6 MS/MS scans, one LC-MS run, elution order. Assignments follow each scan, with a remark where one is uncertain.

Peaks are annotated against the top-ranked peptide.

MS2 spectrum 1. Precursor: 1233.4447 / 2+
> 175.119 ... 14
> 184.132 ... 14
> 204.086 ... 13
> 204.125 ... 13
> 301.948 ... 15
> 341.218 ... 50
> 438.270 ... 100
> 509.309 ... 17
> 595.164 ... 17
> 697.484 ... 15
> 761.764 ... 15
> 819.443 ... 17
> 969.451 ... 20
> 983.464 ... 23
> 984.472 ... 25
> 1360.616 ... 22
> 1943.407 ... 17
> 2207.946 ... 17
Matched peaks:
341.218 → y3 +PPK
438.270 → y4 +P
509.309 → y5 +A
983.464 → y9
984.472 → y9 isotope
Interpretation: ESSDDDDDDDDEESEEEAPPPK with an M+1 precursor
Certainty: 60%

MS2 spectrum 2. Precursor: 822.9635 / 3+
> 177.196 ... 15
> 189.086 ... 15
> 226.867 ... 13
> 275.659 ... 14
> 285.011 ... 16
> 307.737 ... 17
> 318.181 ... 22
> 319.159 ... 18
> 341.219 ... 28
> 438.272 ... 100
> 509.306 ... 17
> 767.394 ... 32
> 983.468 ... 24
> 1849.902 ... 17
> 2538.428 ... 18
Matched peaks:
341.219 → y3 +PPK
438.272 → y4 +P
509.306 → y5 +A
767.394 → y7 +EE
983.468 → y9 +SE
189.086 → a2
Interpretation: ESSDDDDDDDDEESEEEAPPPK with an M+2 precursor
Certainty: 60%

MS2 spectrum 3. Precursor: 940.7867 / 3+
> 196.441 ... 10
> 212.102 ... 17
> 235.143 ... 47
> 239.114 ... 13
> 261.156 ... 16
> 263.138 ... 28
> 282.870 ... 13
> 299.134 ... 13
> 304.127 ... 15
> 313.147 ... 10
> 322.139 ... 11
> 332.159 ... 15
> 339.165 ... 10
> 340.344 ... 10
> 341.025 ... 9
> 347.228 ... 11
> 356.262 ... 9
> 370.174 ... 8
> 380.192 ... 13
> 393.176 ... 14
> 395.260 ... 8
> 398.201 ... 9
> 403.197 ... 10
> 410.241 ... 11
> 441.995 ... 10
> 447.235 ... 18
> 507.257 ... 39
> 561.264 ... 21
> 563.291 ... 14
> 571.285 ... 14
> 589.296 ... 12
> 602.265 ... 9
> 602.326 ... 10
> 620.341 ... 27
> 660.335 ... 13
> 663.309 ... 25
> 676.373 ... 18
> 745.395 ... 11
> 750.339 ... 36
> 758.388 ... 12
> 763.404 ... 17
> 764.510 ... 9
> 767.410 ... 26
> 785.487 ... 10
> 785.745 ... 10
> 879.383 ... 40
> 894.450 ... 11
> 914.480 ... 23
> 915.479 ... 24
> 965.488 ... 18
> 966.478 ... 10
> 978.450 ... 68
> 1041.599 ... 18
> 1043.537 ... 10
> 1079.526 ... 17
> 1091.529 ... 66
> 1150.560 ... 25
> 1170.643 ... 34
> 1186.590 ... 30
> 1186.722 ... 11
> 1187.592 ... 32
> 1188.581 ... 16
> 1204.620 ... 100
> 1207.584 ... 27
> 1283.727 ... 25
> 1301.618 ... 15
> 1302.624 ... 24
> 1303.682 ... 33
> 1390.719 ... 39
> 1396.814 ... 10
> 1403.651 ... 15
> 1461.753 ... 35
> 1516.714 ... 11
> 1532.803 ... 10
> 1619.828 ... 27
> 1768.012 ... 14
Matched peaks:
347.228 → y3 +TVK
507.257 → y4 +C(cam)
620.341 → y5 +L
767.410 → y6 +F
914.480 → y7 +F
1186.590 → y10 +GSQ
1301.618 → y11 +N(deam)
1516.714 → y13 +NT
239.114 → b2 +HT
563.291 → b6
676.373 → b7 +L
763.404 → b8 +S
894.450 → b9 +M
965.488 → b10 +A
1079.526 → b11 +N
1150.560 → b12 +A
1207.584 → b13 +G
602.326 → y5-H2O
750.339 → y13-NH3++
745.395 → b8-H2O
212.102 → GPG internal
313.147 → PNT internal
370.174 → GPNT internal
403.197 → LSMA internal
915.479 → y7 isotope
1187.592 → y10 isotope
Interpretation: HTGPGILSMANAGPNTN(deam)GSQFFLC(cam)TVK
Certainty: 95%
Calculated monoisotopic mass: 2819.3371 Da; Precursor mass error: +0.4 ppm; Order not shown by the fragments: H1-T2, G3-I6, N15-T16, G18-Q20, T25-K27

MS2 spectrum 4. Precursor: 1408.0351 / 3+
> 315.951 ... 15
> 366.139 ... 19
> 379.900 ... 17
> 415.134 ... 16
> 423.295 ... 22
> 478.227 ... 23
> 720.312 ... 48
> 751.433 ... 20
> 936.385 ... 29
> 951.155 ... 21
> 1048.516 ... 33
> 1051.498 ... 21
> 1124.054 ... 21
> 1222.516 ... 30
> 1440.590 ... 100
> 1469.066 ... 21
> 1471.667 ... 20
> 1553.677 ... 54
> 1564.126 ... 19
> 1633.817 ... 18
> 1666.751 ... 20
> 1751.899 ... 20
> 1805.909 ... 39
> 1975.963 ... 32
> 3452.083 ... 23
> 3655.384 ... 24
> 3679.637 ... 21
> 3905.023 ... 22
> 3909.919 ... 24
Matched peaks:
720.312 → y6
936.385 → y8 +SE
1222.516 → y11 +SQA
1440.590 → y13 +SM
1553.677 → y14 +I
1666.751 → y15 +L
1975.963 → y18 +PVL
478.227 → b4
1805.909 → b16
1124.054 → b21++
1751.899 → b33++
1051.498 → y20-H2O++
423.295 → PVLL internal
Interpretation: YNISPQ(deam)PRETAHLSPIPLSGSPVLLISMSQASETENDNK
Certainty: 20%
Alternatives: YNISPQPR(cit)ETAHLSPIPLSGSPVLLISMSQASETENDNK (20%); YN(deam)ISPQPRETAHLSPIPLSGSPVLLISMSQASETENDNK (10%)
Localization is not certain.

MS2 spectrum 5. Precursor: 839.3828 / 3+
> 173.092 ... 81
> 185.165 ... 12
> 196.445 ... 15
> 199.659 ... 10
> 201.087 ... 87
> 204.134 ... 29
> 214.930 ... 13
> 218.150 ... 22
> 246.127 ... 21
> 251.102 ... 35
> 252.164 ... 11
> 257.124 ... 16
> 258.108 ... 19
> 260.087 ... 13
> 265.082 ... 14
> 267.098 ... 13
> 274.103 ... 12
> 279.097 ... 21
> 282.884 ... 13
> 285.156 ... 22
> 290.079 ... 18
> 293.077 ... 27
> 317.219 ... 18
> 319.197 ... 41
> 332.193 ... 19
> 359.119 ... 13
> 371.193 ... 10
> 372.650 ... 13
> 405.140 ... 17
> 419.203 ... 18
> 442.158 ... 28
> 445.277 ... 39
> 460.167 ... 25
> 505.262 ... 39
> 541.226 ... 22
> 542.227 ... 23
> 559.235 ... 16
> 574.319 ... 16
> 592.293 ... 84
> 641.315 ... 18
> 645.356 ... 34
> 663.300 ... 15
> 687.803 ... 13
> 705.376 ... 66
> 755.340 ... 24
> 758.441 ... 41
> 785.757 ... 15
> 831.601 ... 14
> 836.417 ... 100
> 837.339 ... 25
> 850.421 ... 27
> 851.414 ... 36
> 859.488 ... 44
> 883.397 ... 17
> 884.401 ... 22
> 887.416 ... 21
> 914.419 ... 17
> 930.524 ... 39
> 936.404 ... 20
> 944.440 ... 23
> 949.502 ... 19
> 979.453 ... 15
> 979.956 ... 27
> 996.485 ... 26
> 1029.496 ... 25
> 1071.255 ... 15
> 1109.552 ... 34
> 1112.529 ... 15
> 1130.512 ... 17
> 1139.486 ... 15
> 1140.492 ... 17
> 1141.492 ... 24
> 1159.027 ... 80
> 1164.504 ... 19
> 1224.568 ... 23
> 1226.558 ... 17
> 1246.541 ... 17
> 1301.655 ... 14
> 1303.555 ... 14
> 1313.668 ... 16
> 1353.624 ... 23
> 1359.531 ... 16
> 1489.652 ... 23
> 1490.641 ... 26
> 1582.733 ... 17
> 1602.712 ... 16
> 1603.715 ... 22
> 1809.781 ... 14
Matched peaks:
218.150 → y2 +AK
319.197 → y3 +T
505.262 → y5 +GE
592.293 → y6 +S
705.376 → y7 +L
836.417 → y8 +M
949.502 → y9 +I
1246.541 → y11 +D(na)C(cam)
687.803 → y13++ +GA
1602.712 → y15 +LD
979.453 → y19++
201.087 → b2 +AE
258.108 → b3 +G
460.167 → b5 +SD
559.235 → b6 +V
914.419 → b10
442.158 → b5-H2O
541.226 → b6-H2O
173.092 → a2
257.124 → ANA internal
260.087 → GSD internal
274.103 → EGS internal
285.156 → VAN internal
979.956 → y19++ isotope
1603.715 → y15 isotope
Interpretation: AEGSDVANAVLDGADC(cam)IMLSGETAK, carrying a sodium ion in place of a proton (+21.982 Da) at an undetermined site
Certainty: 90%

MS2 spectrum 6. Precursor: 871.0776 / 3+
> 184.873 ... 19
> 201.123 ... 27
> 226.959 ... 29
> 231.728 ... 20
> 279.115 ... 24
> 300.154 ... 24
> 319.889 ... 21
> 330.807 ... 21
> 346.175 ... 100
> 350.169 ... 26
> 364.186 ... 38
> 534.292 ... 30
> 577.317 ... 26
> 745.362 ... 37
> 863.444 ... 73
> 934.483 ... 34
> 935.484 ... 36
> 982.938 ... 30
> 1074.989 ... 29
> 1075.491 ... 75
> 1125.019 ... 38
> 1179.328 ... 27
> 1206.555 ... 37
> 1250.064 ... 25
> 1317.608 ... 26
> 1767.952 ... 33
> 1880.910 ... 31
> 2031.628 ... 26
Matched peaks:
577.317 → y5
863.444 → y8 +AQS
934.483 → y9 +A
982.938 → y17++
1074.989 → y19++ +AL
201.123 → b2 +LS
364.186 → b3 +Y
534.292 → b5 +VA
1317.608 → b11
346.175 → b3-H2O
350.169 → SYV internal
935.484 → y9 isotope
Interpretation: LSYVALDFEQEMQTAAQSSTLEK, carrying a sodium ion in place of a proton (+21.982 Da) at an undetermined site
Certainty: 40%

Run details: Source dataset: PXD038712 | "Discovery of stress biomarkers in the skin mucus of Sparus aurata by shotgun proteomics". The sample was obtained from Sparus aurata. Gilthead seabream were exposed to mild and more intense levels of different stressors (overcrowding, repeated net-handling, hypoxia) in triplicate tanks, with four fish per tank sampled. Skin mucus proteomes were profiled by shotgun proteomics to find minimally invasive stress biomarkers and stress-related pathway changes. The sample: material: skin mucus; treatment: hypoxia. The proteins were cleaved with trypsin. The peptides were measured on Q Exactive.